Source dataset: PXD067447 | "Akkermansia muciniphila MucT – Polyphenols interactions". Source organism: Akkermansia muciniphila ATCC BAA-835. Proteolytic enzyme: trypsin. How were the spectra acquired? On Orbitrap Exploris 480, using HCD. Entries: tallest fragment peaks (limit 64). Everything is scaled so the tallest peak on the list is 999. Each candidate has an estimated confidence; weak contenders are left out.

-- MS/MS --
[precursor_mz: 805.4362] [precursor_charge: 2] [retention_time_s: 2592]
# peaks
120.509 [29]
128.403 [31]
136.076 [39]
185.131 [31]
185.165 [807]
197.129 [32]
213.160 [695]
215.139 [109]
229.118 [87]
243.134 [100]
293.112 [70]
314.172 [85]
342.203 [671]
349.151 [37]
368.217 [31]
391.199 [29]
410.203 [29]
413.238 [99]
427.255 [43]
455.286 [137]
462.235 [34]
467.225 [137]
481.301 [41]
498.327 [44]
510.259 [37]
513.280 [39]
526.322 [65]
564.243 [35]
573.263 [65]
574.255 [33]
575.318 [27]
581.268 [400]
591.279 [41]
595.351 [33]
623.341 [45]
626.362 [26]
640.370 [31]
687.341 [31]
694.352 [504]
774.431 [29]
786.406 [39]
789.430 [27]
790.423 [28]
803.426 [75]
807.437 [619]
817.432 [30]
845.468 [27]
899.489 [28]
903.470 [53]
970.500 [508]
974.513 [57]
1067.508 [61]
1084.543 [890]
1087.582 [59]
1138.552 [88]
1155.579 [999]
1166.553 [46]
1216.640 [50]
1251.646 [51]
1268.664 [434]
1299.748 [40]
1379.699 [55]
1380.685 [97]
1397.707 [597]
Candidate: LVELANYLLNREY
Estimated confidence: 99%
Modifications: none
Elemental formula: C74H116N18O22
Calculated monoisotopic mass: 1608.8512 Da
Precursor error: +4.2 ppm
Bond coverage: 10 of 12
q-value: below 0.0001
Species: Akkermansia muciniphila
Stretches of unproven order: L1-V2, E12-Y13
Identified fragments: imm Y 136.076, a2 185.165, b2 213.160, internal EL-CO 215.139, internal VE 229.118, internal EL 243.134, y2-H2O 293.112, internal ELA 314.172, b3 342.203, internal ANY 349.151, internal NYL 391.199, internal VELA 413.238, b4 455.286, internal LANY 462.235, y3 467.225, a5 498.327, internal LNRE 513.280, b5 526.322, y4-NH3 564.243, y4 581.268, b6-NH3 623.341, b6 640.370, y5 694.352, b7-NH3 786.406, y6-H2O 789.430, b7 803.426, y6 807.437, b8-NH3 899.489, y7 970.500, y8-NH3 1067.508, y8 1084.543, y9-NH3 1138.552, y9 1155.579, y10-NH3 1251.646, y10 1268.664, b11 1299.748, y11-H2O 1379.699, y11-NH3 1380.685, y11 1397.707